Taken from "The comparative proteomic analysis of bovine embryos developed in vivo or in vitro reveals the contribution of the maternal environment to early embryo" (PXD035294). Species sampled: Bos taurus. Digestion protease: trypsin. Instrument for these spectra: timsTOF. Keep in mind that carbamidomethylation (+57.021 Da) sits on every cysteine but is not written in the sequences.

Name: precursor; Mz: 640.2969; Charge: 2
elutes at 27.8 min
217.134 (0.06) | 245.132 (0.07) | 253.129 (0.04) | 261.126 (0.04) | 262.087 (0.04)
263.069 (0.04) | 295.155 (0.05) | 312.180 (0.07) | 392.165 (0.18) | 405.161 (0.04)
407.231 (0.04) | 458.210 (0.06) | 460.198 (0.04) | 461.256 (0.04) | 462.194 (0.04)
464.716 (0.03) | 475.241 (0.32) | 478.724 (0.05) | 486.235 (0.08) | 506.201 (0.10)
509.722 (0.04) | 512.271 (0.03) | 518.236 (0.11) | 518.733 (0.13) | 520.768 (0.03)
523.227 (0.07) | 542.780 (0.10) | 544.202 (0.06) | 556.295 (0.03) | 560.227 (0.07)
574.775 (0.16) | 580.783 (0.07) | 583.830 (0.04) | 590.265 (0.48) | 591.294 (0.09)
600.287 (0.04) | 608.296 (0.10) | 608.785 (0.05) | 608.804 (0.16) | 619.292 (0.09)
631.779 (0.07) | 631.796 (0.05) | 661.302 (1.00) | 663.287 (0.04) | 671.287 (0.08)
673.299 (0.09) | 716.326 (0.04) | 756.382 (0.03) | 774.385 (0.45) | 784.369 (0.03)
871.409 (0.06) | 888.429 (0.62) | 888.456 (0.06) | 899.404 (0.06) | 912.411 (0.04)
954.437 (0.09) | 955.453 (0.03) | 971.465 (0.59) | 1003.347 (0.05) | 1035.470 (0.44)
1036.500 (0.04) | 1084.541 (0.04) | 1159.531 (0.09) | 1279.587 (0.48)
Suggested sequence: MIM[+15.9949]NLADYHR (confidence 99%)
Modified residues: oxidation on M3 | Molecular formula: C54H86N16O16S2 | Calculated monoisotopic mass: 1278.5849 Da | Precursor error: -4.4 ppm | Bonds covered: 8 of 9 | Source protein: KH domain containing 3 like, subcortical maternal complex member (KHDC3L, E1BPE9) | Protein positions: 200-209 | Organism: Bos taurus | Neutral mass: 1278.579 Da | Order taken from the database: H9-R10
Fragment annotation:
217.134 (0.06) (a2) | 245.132 (0.07) (b2) | 253.129 (0.04) (?) | 261.126 (0.04) (int(IM[+15.9949])) | 262.087 (0.04) (int(M[+15.9949]N))
263.069 (0.04) (?) | 295.155 (0.05) (?) | 312.180 (0.07) (y2) | 392.165 (0.18) (b3) | 405.161 (0.04) (?)
407.231 (0.04) (?) | 458.210 (0.06) (y3-NH3) | 460.198 (0.04) (?) | 461.256 (0.04) (?) | 462.194 (0.04) (?)
464.716 (0.03) (?) | 475.241 (0.32) (y3) | 478.724 (0.05) (?) | 486.235 (0.08) (y8-CH4SO^2) | 506.201 (0.10) (?)
509.722 (0.04) (y8-NH3^2) | 512.271 (0.03) (?) | 518.236 (0.11) (y8^2) | 518.733 (0.13) (y8^2 M+1) | 520.768 (0.03) (?)
523.227 (0.07) (?) | 542.780 (0.10) (y9-CH4SO^2) | 544.202 (0.06) (?) | 556.295 (0.03) (?) | 560.227 (0.07) (?)
574.775 (0.16) (y9^2) | 580.783 (0.07) (?) | 583.830 (0.04) (?) | 590.265 (0.48) (y4) | 591.294 (0.09) (a5)
600.287 (0.04) (?) | 608.296 (0.10) (prec-CH4SO^2) | 608.785 (0.05) (?) | 608.804 (0.16) (?) | 619.292 (0.09) (b5)
631.779 (0.07) (prec-NH3^2) | 631.796 (0.05) (?) | 661.302 (1.00) (y5) | 663.287 (0.04) (?) | 671.287 (0.08) (?)
673.299 (0.09) (b6-NH3) | 716.326 (0.04) (?) | 756.382 (0.03) (y6-H2O) | 774.385 (0.45) (y6) | 784.369 (0.03) (?)
871.409 (0.06) (y7-NH3) | 888.429 (0.62) (y7) | 888.456 (0.06) (?) | 899.404 (0.06) (?) | 912.411 (0.04) (?)
954.437 (0.09) (?) | 955.453 (0.03) (?) | 971.465 (0.59) (y8-CH4SO) | 1003.347 (0.05) (?) | 1035.470 (0.44) (y8)
1036.500 (0.04) (?) | 1084.541 (0.04) (?) | 1159.531 (0.09) (?) | 1279.587 (0.48) (prec)